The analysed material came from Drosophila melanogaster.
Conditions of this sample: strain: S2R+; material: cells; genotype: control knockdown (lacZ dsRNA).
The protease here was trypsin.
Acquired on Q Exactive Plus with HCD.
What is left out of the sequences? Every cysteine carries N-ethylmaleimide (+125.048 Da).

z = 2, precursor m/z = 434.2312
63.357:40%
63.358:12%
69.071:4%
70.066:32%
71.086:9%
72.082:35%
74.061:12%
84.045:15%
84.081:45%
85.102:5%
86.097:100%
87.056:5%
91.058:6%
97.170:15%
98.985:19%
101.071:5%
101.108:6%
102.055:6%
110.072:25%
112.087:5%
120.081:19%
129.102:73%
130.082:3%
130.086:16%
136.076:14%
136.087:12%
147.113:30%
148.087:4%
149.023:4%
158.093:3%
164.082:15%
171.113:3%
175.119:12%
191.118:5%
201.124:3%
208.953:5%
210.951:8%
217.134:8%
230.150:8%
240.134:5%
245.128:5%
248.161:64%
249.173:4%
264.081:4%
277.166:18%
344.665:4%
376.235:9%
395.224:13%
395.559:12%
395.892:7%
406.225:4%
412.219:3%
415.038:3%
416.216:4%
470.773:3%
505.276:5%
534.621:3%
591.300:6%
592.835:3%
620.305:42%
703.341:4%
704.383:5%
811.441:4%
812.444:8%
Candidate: (+26)-HLVEDTK (confidence 85%); else anything else (confidence 15%)
PTMs: an acetaldehyde adduct on the N-terminus
Monoisotopic mass: 866.4498 Da
Explained intensity: 63%
Bonds covered: 6 of 6
Protein match: 205 kDa microtubule-associated protein (Map205, P23226)
Observed mass: 866.448 Da
Identified fragments: 147.113 is y_1 | 248.161 is y_2 | 591.300 is y_5 | 704.383 is y_6 | 164.082 is b_1 | 277.166 is b_2 | 376.235 is b_3 | 505.276 is b_4 | 620.305 is b_5 | 129.102 is y_1-H2O | 130.086 is y_1-NH3 | 230.150 is y_2-H2O | 703.341 is b_6-H2O | 136.087 is a_1 | 249.173 is a_2 | 72.082 is Imm-V | 74.061 is Imm-T | 84.045 is Imm-E-H2O | 84.081 is Imm-K-NH3 | 86.097 is Imm-L/I | 101.108 is Imm-K | 102.055 is Imm-E | 110.072 is Imm-H